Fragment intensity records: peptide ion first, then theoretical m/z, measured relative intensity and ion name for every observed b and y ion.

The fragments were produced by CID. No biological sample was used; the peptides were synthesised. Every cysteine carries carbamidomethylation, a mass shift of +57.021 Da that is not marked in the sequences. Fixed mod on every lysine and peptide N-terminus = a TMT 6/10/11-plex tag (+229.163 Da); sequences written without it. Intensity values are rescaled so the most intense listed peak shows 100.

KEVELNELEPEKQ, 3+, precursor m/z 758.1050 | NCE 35
ion at 358.739, 5 <b_2^2>
ion at 365.718, 6 <y_4^2>
ion at 408.273, 4 <b_3^2>
ion at 430.240, 3 <y_5^2>
ion at 472.794, 12 <b_4^2>
ion at 486.782, 2 <y_6^2>
ion at 504.334, 10 <y_2>
ion at 529.337, 16 <b_5^2>
ion at 551.303, 2 <y_7^2>
ion at 586.358, 29 <b_6^2>
ion at 587.428, 8 <b_1>
ion at 608.325, 4 <y_8^2>
ion at 633.377, 5 <y_3>
ion at 650.879, 100 <b_7^2>
ion at 664.867, 2 <y_9^2>
ion at 707.421, 66 <b_8^2>
ion at 716.471, 4 <b_2>
ion at 729.388, 9 <y_10^2>
ion at 730.430, 91 <y_4>
ion at 771.943, 79 <b_9^2>
ion at 815.539, 3 <b_3>
ion at 820.469, 3 <b_10^2>
ion at 843.443, 1 <y_12^2>
ion at 859.472, 20 <y_5>
ion at 884.990, 3 <b_11^2>
ion at 944.582, 6 <b_4>
ion at 972.556, 12 <y_6>
ion at 1057.666, 13 <b_5>
ion at 1063.619, 2 <b_12^2>
ion at 1101.599, 3 <y_7>
ion at 1171.709, 3 <b_6>
ion at 1215.642, 3 <y_8>
ion at 1300.751, 2 <b_7>
ion at 1328.726, 1 <y_9>
ion at 1413.835, 2 <b_8>
ion at 1542.878, 4 <b_9>

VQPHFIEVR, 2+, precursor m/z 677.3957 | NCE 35
ion at 274.187, 68 <y_2>
ion at 329.239, 45 <b_1>
ion at 332.195, 11 <y_5^2>
ion at 346.208, 13 <b_4^2>
ion at 403.230, 5 <y_3>
ion at 419.742, 13 <b_5^2>
ion at 457.297, 68 <b_2>
ion at 476.284, 11 <b_6^2>
ion at 516.314, 8 <y_4>
ion at 540.806, 53 <b_7^2>
ion at 554.350, 5 <b_3>
ion at 590.340, 16 <b_8^2>
ion at 663.382, 11 <y_5>
ion at 691.409, 13 <b_4>
ion at 800.441, 8 <y_6>
ion at 838.477, 13 <b_5>
ion at 897.494, 89 <y_7>
ion at 951.561, 13 <b_6>
ion at 1025.553, 45 <y_8>
ion at 1080.604, 100 <b_7>
ion at 1179.672, 21 <b_8>

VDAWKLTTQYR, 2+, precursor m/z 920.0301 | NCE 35
ion at 329.239, 3 <b_1>
ion at 338.182, 2 <y_2>
ion at 444.266, 24 <b_2>
ion at 466.241, 2 <y_3>
ion at 515.303, 4 <b_3>
ion at 529.824, 2 <b_5^2>
ion at 567.289, 4 <y_4>
ion at 569.843, 1 <y_7^2>
ion at 586.366, 2 <b_6^2>
ion at 636.889, 3 <b_7^2>
ion at 662.882, 4 <y_8^2>
ion at 668.336, 11 <y_5>
ion at 687.413, 2 <b_8^2>
ion at 698.401, 100 <y_9^2>
ion at 701.382, 11 <b_4>
ion at 751.443, 6 <b_9^2>
ion at 755.914, 8 <y_10^2>
ion at 781.420, 9 <y_6>
ion at 832.974, 12 <b_10^2>
ion at 1058.640, 11 <b_5>
ion at 1138.678, 7 <y_7>
ion at 1171.724, 6 <b_6>
ion at 1272.772, 3 <b_7>
ion at 1324.757, 6 <y_8>
ion at 1373.819, 2 <b_8>
ion at 1395.795, 24 <y_9>
ion at 1501.878, 5 <b_9>
ion at 1510.822, 12 <y_10>
ion at 1664.941, 10 <b_10>